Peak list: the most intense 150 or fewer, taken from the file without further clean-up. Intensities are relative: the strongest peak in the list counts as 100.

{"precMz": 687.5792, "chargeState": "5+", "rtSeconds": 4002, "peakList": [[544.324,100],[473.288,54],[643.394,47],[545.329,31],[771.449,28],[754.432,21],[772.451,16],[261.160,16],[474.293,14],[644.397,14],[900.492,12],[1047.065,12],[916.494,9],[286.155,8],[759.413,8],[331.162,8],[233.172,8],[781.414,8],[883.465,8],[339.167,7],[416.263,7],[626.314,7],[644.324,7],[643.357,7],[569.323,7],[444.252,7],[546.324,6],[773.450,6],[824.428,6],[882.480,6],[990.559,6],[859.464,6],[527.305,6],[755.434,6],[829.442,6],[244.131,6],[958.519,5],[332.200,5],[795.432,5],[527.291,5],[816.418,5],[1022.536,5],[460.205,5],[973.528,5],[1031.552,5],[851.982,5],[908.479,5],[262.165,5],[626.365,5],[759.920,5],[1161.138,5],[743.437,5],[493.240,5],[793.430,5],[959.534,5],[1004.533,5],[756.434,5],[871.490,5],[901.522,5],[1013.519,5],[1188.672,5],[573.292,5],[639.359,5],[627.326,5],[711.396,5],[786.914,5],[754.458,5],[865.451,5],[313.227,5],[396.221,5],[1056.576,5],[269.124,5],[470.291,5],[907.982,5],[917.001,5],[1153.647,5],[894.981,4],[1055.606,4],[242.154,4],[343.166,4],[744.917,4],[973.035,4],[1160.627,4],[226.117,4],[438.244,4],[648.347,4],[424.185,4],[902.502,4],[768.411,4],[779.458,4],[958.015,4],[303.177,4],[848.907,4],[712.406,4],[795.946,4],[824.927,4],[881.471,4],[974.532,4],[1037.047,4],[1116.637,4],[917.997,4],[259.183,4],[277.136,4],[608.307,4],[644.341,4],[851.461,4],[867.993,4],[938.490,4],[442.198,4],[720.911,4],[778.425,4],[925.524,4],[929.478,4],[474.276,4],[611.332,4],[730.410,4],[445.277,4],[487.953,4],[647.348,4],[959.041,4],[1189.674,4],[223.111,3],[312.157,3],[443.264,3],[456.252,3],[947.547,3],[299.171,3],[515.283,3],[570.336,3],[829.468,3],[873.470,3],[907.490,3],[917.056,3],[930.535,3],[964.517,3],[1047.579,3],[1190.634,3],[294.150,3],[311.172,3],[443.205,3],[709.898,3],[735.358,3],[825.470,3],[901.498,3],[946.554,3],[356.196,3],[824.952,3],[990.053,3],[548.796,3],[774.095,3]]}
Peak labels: 303.18 y2+; 416.26 y3+; 473.29 y4+; 544.32 y5+; 643.39 y6+; 771.45 y7+; 900.49 y8+; 261.16 b2+; 332.20 b3+; 445.28 b4+; 647.35 b6+; 925.52 b16++; 1160.63 b20++; 774.10 b20+++; 286.16 y2-NH3+; 456.25 y4-NH3+; 527.29 y5-NH3+; 626.37 y6-NH3+; 754.43 y7-NH3+; 882.48 y8-H2O+; 883.47 y8-NH3+; 916.49 b16-H2O++; 244.13 internal DK; 299.17 internal QVA; 331.16 internal SDK; 356.20 internal QNI; 443.26 internal KEGK; 460.21 internal SDKE; 262.17 b2+ iso1; 474.29 y4+ iso1; 545.33 y5+ iso1; 644.40 y6+ iso1; 755.43 y7-NH3+ iso1; 756.43 y7-NH3+ iso2; 772.45 y7+ iso1; 773.45 y7+ iso2; 901.50 y8+ iso1; 917.00 b16-H2O++ iso1; 1161.14 b20++ iso1
Top candidate: FIALSDKEGKLLRNYTQNIDTLEQVAGIQR
Reliability: probable
Chemical formula: C151H249N43O48 | Bond coverage: 13 of 29 | Protein: NAD-dependent protein deacetylase sirtuin-1 (SIRT1, Q96EB6) | Position in protein: 329-358 | Precursor neutral mass: 3432.860 Da | Order taken from the database: F1-I2, S5-D6, K7-T16, Q17-D20, T21-L22, Q29-R30

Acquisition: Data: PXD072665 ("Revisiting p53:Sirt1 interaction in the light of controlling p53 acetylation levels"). Sample source (organism): Homo sapiens. Experimental condition: material: recombinant Sirt1; treatment: DSBU cross-linking; extract: AspN and trypsin digest. The proteins underwent trypsin digestion.